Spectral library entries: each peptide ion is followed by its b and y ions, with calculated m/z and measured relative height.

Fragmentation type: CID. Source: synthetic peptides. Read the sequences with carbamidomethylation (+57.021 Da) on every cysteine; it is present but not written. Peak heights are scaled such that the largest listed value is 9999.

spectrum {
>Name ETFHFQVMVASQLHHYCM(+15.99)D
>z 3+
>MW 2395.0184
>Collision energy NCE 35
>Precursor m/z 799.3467
"peak_mz","RelativeIntensity","label"
"231.098","20","b2"
"258.116","128","b4++"
"281.080","1692","y2"
"371.120","561","y5++"
"378.166","126","b3"
"395.680","143","b6++"
"439.650","729","y6++"
"441.111","3571","y3"
"445.214","312","b7++"
"496.192","953","y7++"
"510.734","823","b8++"
"515.225","929","b4"
"560.221","1147","y8++"
"560.268","1147","b9++"
"595.787","1388","b10++"
"604.174","4502","y4"
"639.255","2311","y10++"
"639.303","2311","b11++"
"662.293","852","b5"
"688.790","1254","y11++"
"703.332","1726","b12++"
"741.233","4533","y5"
"759.874","1892","b13++"
"790.352","7206","b6"
"803.844","299","y13++"
"828.404","1302","b14++"
"867.873","4213","y14++"
"878.292","6030","y6"
"889.420","2983","b7"
"896.933","8090","b15++"
"941.408","9999","y15++"
"991.376","3047","y7"
"1020.461","2046","b8"
"1119.435","2026","y8"
"1119.529","2026","b9"
"1131.998","82","b18++"
"1133.995","101","y18++"
"1190.566","901","b10"
"1206.467","2905","y9"
"1277.504","2076","y10"
"1277.598","2076","b11"
"1376.572","549","y11"
"1405.657","214","b12"
"1507.613","103","y12"
"1518.741","382","b13"
"1606.681","35","y13"
"1655.800","110","b14"
"1734.740","37","y14"
}

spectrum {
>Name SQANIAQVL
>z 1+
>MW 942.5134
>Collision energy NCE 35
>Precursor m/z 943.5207
"peak_mz","RelativeIntensity","label"
"287.135","25","b3"
"359.229","39","y3"
"401.178","96","b4"
"430.266","59","y4"
"514.262","1240","b5"
"543.350","88","y5"
"585.299","906","b6"
"657.393","207","y6"
"713.358","1877","b7"
"728.430","341","y7"
"812.426","9999","b8"
"856.489","17","y8"
}

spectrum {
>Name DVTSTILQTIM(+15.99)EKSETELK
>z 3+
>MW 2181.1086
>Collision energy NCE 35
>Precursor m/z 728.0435
"peak_mz","RelativeIntensity","label"
"215.103","214","b2"
"260.197","162","y2"
"310.169","36","y5++"
"316.150","304","b3"
"389.239","122","y3"
"403.182","113","b4"
"482.253","314","y8++"
"490.287","118","y4"
"504.230","133","b5"
"555.771","622","y9++"
"612.313","662","y10++"
"617.314","503","b6"
"619.330","307","y5"
"662.837","1030","y11++"
"706.362","874","y6"
"730.398","9","b7"
"782.400","122","b14++"
"783.408","3664","y13++"
"834.457","215","y7"
"839.950","2406","y14++"
"846.922","171","b15++"
"858.457","276","b8"
"890.474","2263","y15++"
"933.990","2812","y16++"
"959.504","243","b9"
"961.967","185","b17++"
"963.499","227","y8"
"984.514","9999","y17++"
"1018.509","256","b18++"
"1034.048","97","y18++"
"1072.589","129","b10"
"1110.535","63","y9"
"1219.624","42","b11"
"1223.619","26","y10"
"1324.667","18","y11"
"1348.667","10","b12"
"1452.725","4","y12"
"1476.761","8","b13"
"1565.809","2","y13"
}